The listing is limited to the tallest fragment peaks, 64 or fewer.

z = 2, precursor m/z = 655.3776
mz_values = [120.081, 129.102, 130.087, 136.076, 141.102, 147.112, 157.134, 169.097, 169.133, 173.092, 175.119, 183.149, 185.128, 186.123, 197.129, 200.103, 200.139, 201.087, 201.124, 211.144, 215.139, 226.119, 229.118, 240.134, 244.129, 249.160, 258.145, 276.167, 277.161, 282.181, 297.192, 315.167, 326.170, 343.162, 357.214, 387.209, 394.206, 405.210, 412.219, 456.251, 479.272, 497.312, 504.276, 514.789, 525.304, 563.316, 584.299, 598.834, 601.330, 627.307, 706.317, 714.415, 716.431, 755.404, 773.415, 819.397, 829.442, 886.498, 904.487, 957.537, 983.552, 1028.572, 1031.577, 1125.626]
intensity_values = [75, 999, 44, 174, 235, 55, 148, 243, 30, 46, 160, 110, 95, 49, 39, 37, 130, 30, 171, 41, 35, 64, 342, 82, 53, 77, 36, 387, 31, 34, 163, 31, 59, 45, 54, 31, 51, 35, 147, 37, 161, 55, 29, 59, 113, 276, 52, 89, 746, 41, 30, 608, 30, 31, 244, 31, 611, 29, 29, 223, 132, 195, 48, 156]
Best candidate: IAPAKDLPVETR - low, 50%; LAPAKDLPVETR - low, 50%
These differ only by I and L, which have the same mass.
Observed mass: 1308.741 Da
Peaks accounted for (first sequence): 175.12: y_1 +R; 276.17: y_2 +T; 405.21: y_3 +E; 504.28: y_4 +V; 601.33: y_5 +P; 714.42: y_6 +L; 829.44: y_7 +D; 957.54: y_8 +K; 479.27: y_8^2; 1028.57: y_9 +A; 514.79: y_9^2; 1125.63: y_10 +P; 563.32: y_10^2; 598.83: y_11^2 +A; 185.13: b_2 +IA; 282.18: b_3 +P; 584.30: y_5-NH3; 157.13: a_2; 141.10: AP-CO internal; 169.10: AP internal; 169.13: PV-CO internal; 183.15: LP-CO internal; 197.13: PV internal; 200.14: AK internal; 201.12: DL-CO internal; 211.14: LP internal; 229.12: DL internal; 240.13: APA internal; 244.13: KD internal; 297.19: PAK internal; 315.17: AKD internal; 326.17: DLP internal; 357.21: KDL internal; 412.22: PAKD internal; 525.30: PAKDL internal

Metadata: Sample details: organism: Alternaria alternata; material: resting conidia. The digest was prepared with trypsin. What were the spectra measured on? Q Exactive.